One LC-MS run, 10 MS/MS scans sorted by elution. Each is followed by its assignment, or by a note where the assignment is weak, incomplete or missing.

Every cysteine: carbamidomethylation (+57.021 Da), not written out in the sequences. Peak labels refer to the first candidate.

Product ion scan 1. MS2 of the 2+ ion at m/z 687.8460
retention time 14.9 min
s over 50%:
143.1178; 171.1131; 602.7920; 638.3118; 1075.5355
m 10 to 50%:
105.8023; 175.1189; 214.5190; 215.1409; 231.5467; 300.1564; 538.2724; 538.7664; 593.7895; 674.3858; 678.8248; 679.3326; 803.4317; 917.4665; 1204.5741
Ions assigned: 143.1178 a2; 171.1131 b2; 175.1189 y1; 300.1564 b3; 538.2724 y9^2+; 593.7895 y10-H2O^2+; 602.7920 y10^2+; 638.3118 y11^2+; 674.3858 y5; 679.3326 precursor-NH3^2+; 803.4317 y6; 917.4665 y7; 1075.5355 y9; 1204.5741 y10
Best hit: VAESANEEEIKR (high)
Mods: none; Cleavages seen: 7 of 11; Precursor neutral mass: 1373.677 Da

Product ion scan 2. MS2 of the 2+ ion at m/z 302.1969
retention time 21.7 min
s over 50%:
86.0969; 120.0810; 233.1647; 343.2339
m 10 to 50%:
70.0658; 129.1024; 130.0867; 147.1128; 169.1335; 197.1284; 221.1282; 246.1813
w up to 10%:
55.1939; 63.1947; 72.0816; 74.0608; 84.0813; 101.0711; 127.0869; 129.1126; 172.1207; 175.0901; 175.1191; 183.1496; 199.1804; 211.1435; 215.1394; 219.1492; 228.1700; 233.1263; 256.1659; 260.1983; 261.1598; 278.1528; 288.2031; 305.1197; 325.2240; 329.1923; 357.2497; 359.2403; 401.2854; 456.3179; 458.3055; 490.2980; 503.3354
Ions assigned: no ion series assigned
Best hit: no reliable match
Precursor neutral mass: 602.379 Da

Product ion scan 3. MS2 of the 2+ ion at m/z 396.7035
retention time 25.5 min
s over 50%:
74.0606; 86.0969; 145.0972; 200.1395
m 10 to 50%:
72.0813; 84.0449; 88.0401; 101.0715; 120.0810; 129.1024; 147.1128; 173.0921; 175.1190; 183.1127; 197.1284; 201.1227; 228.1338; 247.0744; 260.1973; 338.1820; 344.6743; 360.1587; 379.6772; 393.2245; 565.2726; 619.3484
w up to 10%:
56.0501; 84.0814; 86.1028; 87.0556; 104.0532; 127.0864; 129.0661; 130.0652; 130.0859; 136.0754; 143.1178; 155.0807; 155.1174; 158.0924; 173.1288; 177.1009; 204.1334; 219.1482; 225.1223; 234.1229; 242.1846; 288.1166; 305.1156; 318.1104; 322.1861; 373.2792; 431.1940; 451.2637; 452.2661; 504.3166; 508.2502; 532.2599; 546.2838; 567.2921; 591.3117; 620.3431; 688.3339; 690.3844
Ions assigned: 86.0969 immonium L/I; 87.0556 a1; 88.0401 immonium D; 120.0810 immonium F; 158.0924 y1-NH3; 175.1190 y1; 200.1395 a2; 228.1338 b2; 322.1861 y2; 393.2245 y3; 508.2502 y4; 565.2726 y5
Best hit: NLGDAFR (moderate)
Precursor neutral mass: 791.392 Da

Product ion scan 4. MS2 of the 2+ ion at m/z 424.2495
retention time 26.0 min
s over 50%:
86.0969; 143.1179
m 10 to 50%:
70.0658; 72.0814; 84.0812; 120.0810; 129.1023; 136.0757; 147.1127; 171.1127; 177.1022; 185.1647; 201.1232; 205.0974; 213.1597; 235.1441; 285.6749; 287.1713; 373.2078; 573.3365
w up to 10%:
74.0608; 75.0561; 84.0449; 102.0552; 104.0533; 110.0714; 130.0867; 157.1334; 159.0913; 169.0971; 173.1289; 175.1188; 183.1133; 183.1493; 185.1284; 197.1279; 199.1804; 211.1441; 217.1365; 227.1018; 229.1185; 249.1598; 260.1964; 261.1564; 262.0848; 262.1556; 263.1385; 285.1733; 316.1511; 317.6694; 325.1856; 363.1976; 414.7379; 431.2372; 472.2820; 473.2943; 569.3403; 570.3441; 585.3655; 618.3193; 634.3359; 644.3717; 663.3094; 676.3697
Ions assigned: 70.0658 immonium P; 72.0814 immonium V; 84.0449 immonium E-H2O; 84.0812 immonium K-NH3; 86.0969 immonium L/I; 102.0552 immonium E; 129.1023 y1-H2O; 130.0867 y1-NH3; 136.0757 immonium Y; 147.1127 y1; 185.1647 internal-VL-CO; 197.1279 internal-VP; 213.1597 internal-VL; 227.1018 internal-PE; 235.1441 a2; 263.1385 b2; 373.2078 y3; 472.2820 y4; 585.3655 y5
Best hit: YVLVPEK (low)
Precursor neutral mass: 846.484 Da

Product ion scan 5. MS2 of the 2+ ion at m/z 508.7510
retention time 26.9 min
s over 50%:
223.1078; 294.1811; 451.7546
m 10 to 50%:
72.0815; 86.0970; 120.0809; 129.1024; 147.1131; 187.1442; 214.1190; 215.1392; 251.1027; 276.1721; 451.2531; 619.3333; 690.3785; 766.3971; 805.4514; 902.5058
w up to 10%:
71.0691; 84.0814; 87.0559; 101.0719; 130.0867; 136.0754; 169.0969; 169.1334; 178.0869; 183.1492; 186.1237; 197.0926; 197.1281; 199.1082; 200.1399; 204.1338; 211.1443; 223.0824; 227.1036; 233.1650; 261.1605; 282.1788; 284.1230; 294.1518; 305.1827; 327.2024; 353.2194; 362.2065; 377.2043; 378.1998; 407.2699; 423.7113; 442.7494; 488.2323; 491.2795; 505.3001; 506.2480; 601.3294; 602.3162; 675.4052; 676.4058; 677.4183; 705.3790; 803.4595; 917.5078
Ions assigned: 84.0814 immonium K-NH3; 86.0970 immonium L/I; 120.0809 immonium F; 129.1024 y1-H2O; 130.0867 y1-NH3; 136.0754 immonium Y; 147.1131 y1; 223.1078 a2; 251.1027 b2; 377.2043 y3; 488.2323 y4-H2O; 506.2480 y4; 601.3294 y5-H2O; 619.3333 y5; 766.3971 y6
Best hit: SYFIETEK (high)
Mods: none; Cleavages seen: 5 of 7; Precursor neutral mass: 1015.487 Da

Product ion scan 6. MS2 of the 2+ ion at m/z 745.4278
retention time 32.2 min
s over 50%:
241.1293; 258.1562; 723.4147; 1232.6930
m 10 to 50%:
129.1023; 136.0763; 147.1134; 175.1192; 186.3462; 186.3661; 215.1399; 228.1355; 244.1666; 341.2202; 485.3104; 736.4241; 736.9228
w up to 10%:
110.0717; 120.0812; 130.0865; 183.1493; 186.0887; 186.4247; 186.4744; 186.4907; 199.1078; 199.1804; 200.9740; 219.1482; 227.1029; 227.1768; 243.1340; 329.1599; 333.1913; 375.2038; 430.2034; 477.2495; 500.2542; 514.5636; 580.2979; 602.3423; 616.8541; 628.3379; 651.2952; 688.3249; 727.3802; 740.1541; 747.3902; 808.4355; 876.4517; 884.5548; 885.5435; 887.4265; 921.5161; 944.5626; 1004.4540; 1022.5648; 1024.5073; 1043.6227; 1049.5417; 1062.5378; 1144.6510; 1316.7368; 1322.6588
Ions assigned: 136.0763 immonium Y; 175.1192 y1; 215.1399 internal-IT; 241.1293 b2-NH3; 258.1562 b2; 329.1599 y3-NH3; 430.2034 y4-NH3; 616.8541 y11^2+; 628.3379 y6-NH3; 736.4241 precursor-H2O^2+; 736.9228 precursor-NH3^2+; 808.4355 y7; 921.5161 y8; 944.5626 b8; 1022.5648 y9; 1043.6227 b9; 1232.6930 y11
Best hit: TRPITLYVVTGNR (very high)
Mods: none; Cleavages seen: 7 of 12; Precursor neutral mass: 1488.841 Da

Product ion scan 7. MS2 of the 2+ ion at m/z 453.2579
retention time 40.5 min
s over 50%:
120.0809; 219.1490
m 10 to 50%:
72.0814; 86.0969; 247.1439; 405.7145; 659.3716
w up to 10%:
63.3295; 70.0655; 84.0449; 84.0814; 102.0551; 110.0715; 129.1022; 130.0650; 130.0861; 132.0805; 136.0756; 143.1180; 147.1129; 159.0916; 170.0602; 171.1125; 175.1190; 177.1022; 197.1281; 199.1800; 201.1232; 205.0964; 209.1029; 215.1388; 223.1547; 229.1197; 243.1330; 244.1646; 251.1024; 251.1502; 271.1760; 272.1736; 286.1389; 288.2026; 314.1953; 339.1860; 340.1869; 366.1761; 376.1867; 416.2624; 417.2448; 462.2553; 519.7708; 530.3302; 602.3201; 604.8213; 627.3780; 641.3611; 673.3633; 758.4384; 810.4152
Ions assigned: 72.0814 immonium V; 84.0449 immonium E-H2O; 86.0969 immonium L/I; 102.0551 immonium E; 120.0809 immonium F; 175.1190 y1; 201.1232 internal-VE-CO; 215.1388 internal-EL-CO; 219.1490 a2; 229.1197 internal-VE; 243.1330 internal-EL; 247.1439 b2; 271.1760 y2-NH3; 288.2026 y2; 376.1867 b3; 417.2448 y3; 530.3302 y4; 641.3611 y5-H2O; 659.3716 y5; 758.4384 y6
Best hit: FVELELR (high)
Mods: none; Cleavages seen: 6 of 6; Precursor neutral mass: 904.501 Da

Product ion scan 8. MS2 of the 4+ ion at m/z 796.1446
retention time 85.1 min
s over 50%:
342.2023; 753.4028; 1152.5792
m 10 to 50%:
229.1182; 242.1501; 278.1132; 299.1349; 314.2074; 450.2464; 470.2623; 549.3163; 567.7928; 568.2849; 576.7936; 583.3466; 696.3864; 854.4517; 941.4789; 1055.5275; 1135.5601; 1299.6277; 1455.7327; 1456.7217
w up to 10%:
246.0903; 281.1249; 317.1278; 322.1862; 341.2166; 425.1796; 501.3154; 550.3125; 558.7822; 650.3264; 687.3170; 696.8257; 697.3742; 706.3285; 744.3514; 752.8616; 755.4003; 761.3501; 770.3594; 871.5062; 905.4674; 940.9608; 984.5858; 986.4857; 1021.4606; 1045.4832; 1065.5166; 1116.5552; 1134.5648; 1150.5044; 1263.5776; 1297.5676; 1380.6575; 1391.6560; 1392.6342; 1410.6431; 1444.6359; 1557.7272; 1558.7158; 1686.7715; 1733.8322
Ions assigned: no ion series assigned
Best hit: unassigned
Precursor neutral mass: 3180.549 Da

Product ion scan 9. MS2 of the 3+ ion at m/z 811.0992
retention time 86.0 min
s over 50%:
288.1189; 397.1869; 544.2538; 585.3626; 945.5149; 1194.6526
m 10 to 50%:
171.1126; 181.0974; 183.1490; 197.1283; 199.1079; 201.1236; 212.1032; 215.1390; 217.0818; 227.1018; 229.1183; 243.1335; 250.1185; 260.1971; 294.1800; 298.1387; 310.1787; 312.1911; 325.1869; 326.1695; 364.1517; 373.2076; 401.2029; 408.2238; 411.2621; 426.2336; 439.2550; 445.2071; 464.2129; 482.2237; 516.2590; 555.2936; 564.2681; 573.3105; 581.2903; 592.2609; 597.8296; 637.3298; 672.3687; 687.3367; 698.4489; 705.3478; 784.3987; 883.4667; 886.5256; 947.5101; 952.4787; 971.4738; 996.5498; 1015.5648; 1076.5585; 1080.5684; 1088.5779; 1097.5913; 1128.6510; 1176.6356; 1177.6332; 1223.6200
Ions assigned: 201.1236 a2; 229.1183 b2; 260.1971 y2; 294.1800 internal-TLP-H2O; 298.1387 b3-H2O; 312.1911 internal-TLP; 326.1695 internal-PLD; 364.1517 internal-SFE; 373.2076 internal-ATTV; 439.2550 internal-LPLD; 445.2071 b4-H2O; 564.2681 a5; 585.3626 y5; 592.2609 b5; 687.3367 b6-H2O; 698.4489 y6; 705.3478 b6; 886.5256 y8; 1015.5648 y9; 1128.6510 y10
Best hit: EVSFEIPEATTVIESTLPLDIK (high)
Mods: none; Cleavages seen: 9 of 21; Precursor neutral mass: 2430.276 Da

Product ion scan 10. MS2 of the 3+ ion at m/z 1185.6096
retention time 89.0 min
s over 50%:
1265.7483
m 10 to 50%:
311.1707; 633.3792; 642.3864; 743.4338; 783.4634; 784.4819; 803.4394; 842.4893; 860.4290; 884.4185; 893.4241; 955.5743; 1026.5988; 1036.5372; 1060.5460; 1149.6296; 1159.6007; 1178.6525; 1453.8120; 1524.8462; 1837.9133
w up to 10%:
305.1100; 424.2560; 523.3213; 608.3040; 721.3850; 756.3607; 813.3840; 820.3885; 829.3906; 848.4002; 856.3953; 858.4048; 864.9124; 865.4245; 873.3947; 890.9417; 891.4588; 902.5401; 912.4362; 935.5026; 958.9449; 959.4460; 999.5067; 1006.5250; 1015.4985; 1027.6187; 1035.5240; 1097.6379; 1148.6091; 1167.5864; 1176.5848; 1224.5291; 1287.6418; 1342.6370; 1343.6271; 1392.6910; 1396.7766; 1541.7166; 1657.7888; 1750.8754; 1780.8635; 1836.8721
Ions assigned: no ion series assigned
Best hit: no peptide assigned
Precursor neutral mass: 3553.807 Da

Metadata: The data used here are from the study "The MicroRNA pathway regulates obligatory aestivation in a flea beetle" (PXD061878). The specimen is from Psylliodes chrysocephalus. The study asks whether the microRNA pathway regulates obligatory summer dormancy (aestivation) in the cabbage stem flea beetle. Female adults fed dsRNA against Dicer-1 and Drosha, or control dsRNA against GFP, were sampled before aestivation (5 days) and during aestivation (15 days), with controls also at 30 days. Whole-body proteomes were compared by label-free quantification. Conditions of this sample: material: whole body, adult females (pool of 4). The peptides come from proteins digested with trypsin. How were the spectra acquired? On Q Exactive, using HCD.